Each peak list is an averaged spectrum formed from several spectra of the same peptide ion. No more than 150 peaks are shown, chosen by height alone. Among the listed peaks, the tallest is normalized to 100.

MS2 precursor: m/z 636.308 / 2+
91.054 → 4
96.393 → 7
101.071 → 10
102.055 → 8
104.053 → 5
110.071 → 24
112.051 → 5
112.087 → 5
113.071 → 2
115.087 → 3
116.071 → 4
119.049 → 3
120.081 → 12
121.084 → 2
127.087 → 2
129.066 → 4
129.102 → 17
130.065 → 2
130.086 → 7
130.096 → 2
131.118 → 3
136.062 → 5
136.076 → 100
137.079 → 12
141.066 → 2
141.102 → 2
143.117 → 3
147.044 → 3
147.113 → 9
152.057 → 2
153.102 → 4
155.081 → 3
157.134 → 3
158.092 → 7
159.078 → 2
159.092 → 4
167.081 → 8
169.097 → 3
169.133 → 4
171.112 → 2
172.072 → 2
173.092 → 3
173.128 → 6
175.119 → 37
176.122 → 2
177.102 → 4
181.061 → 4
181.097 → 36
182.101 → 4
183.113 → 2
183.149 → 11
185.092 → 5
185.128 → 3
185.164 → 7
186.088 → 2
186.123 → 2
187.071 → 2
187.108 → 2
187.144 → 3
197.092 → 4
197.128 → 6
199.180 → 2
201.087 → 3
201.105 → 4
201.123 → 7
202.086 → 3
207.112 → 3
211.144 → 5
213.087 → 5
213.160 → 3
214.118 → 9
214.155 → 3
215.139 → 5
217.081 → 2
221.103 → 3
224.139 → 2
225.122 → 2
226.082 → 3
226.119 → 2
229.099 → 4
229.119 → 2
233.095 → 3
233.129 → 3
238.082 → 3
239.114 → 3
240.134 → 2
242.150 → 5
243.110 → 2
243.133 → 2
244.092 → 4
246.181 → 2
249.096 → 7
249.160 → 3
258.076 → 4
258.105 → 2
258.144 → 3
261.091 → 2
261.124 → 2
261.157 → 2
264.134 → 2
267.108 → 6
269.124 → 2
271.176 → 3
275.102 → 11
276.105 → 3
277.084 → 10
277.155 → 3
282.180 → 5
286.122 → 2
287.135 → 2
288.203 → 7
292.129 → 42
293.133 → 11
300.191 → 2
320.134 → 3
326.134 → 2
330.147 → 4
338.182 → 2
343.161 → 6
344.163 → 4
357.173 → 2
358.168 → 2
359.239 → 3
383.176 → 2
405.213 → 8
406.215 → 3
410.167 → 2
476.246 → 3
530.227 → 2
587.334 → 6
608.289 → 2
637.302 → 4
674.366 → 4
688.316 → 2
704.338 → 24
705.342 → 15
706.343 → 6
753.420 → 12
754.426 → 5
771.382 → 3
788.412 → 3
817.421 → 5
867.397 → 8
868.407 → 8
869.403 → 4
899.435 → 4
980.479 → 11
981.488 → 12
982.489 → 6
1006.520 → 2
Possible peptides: {"YQLYPMTAER": "99%"}
Monoisotopic mass: 1270.6016 Da
Matched intensity: 42%
Backbone bonds with an ion: 5 of 9
Taxon: Escherichia coli
Order not shown by the fragments: Y1-Q2, P5-M6, T7-E9
Assigned peaks: 136.076: Y immonium | 292.129: b2+ | 175.119: y1+ | 704.338: y6+ | 705.342: y6+ iso1 | 981.488: y8+ iso1 | 137.079: Y immonium iso1 | 275.102: b2-NH3+ | 980.479: y8+ | 293.133: b2+ iso1 | 101.071: Q immonium | 867.397: y7+ | 102.055: E immonium | 405.213: b3+ | 868.407: y7+ iso1 | 158.092: y1-NH3+ | 706.343: y6+ iso2 | 982.489: y8+ iso2 | 112.087: R-NH3 immonium | 104.053: M immonium | 330.147: int PMT | 869.403: y7+ iso2 | 276.105: b2-NH3+ iso1 | 476.246: y4+ | 406.215: b3+ iso1 | 287.135: y2-NH3+ | 176.122: y1+ iso1 | 264.134: a2+ | 358.168: y3-NH3+ | 530.227: int PMTAE

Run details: This one is from Escherichia coli. MS/MS fragmentation: HCD.